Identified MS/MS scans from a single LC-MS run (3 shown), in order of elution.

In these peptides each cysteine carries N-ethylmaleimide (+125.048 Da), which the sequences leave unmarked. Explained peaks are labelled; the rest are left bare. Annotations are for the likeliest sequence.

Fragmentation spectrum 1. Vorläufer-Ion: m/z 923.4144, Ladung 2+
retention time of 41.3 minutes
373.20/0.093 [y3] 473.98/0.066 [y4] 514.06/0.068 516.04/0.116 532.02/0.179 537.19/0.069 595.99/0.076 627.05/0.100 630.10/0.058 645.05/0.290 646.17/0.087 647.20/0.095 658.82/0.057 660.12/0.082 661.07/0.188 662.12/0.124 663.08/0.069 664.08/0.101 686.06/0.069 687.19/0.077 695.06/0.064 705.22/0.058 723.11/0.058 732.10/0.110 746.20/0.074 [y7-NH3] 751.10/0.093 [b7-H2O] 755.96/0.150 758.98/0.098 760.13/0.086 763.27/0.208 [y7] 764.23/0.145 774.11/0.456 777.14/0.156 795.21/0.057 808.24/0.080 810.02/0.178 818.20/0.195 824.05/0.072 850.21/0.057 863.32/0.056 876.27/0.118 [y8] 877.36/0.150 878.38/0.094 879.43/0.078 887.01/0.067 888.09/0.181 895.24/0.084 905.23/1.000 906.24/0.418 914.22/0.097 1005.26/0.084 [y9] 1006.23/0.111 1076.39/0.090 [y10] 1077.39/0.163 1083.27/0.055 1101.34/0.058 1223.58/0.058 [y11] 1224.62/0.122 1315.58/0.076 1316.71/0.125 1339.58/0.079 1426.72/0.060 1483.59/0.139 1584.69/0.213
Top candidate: NM[+15.9949]TGSDFAEITTSTPEK as its M+1 isotope
Chance of being right: 85%
Alternatives: something else - 15%
Modifications: oxidation on M2 | Formula: C76H121N19O32S | Monoisotopic mass: 1843.8146 Da

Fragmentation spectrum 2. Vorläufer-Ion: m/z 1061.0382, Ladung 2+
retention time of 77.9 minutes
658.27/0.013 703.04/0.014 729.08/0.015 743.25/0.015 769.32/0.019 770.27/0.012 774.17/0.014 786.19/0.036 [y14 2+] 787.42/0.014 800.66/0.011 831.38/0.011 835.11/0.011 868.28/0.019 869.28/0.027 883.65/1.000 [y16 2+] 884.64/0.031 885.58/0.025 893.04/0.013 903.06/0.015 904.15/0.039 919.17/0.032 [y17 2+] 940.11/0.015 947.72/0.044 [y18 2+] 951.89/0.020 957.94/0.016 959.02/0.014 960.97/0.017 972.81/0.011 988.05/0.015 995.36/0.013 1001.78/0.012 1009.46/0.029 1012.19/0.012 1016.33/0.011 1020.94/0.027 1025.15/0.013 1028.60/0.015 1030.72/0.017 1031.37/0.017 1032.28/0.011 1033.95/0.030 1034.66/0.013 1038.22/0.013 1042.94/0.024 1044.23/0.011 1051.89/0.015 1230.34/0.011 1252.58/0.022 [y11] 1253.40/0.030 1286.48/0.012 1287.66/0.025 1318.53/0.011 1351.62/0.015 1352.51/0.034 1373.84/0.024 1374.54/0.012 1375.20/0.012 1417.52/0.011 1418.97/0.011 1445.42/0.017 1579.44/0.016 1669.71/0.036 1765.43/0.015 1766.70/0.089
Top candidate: LIGAPPGYVGYEEAGQLTER as its M+1 isotope
Chance of being right: 99%
Modifications: none | Formula: C95H146N24O31 | Monoisotopic mass: 2119.0586 Da

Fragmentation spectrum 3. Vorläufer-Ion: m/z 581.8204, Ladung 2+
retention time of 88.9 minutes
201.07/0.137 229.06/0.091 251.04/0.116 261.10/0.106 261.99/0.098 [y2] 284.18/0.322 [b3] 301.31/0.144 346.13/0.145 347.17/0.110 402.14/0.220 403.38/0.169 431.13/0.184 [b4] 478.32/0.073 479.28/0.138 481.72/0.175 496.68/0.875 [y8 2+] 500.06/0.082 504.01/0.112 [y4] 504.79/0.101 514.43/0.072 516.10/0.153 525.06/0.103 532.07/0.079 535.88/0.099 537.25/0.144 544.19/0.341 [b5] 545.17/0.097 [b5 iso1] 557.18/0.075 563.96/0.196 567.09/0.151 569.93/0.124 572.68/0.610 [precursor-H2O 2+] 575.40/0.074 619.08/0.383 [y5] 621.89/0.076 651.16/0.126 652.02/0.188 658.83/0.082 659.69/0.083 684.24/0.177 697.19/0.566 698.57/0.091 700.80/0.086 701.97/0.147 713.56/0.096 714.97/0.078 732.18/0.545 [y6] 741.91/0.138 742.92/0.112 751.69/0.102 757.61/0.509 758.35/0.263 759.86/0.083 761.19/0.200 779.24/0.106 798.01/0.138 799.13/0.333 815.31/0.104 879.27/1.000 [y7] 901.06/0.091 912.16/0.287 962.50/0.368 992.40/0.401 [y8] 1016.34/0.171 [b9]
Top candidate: GIIFIDEIDK
Chance of being right: 99%
Modifications: none | Formula: C54H87N11O17 | Monoisotopic mass: 1161.6281 Da | Precursor mass error: -1.6 ppm

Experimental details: Protease for the digest: trypsin. Instrument: Orbitrap Fusion Lumos; fragmentation: CID. Fragment masses are of low resolution, good to about 0.5 m/z.